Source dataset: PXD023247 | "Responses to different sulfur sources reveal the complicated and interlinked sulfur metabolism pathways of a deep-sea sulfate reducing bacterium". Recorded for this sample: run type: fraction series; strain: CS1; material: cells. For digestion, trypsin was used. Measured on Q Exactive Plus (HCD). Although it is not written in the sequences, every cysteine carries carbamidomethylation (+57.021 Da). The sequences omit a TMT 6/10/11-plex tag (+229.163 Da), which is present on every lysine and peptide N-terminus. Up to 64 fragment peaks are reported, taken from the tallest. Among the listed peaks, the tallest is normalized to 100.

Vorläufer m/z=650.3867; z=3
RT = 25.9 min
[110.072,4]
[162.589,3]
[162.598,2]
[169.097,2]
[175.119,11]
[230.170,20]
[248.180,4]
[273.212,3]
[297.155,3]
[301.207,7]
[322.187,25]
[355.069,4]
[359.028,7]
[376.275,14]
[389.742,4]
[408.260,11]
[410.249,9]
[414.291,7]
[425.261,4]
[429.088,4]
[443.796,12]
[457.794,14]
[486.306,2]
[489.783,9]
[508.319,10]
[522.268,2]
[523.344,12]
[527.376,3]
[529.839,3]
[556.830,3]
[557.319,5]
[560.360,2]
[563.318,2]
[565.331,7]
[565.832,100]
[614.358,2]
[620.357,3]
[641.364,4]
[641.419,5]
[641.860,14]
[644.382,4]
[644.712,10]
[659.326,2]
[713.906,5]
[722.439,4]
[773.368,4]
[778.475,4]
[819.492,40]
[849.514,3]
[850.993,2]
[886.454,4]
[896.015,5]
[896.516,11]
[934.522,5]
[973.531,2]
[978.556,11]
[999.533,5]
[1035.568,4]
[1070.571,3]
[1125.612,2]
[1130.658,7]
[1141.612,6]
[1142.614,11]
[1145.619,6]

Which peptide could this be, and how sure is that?
KNNVTDPAQFK
Est. probability: 99%
Could also be: none found

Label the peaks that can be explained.
169.10 int PA, 230.17 tag ion, 297.16 int PAQ, 376.28 y1+, 408.26 b3++, 410.25 y5++, 457.79 b4++, 508.32 b5++, 523.34 y2+, 556.83 b6-H2O++, 557.32 b6-NH3++, 565.83 b6++, 614.36 b7++, 641.36 b8-NH3++, 644.38 precursor-H2O+++, 644.71 precursor-NH3+++, 713.91 b9++, 722.44 y4+, 819.49 y5+, 934.52 y6+, 1035.57 y7+, 1130.66 b6+
Likely also present: ALLNHAEFR, charge 2, m/z 650.37; its peaks: 175.12 y1+, 322.19 y2+, 414.29 b2+, 522.27 y4+, 527.38 b3+, 641.42 b4+, 659.33 y5+, 773.37 y6+, 778.48 b5+, 849.51 b6+, 886.45 y7+, 978.56 b7+, 999.53 y8+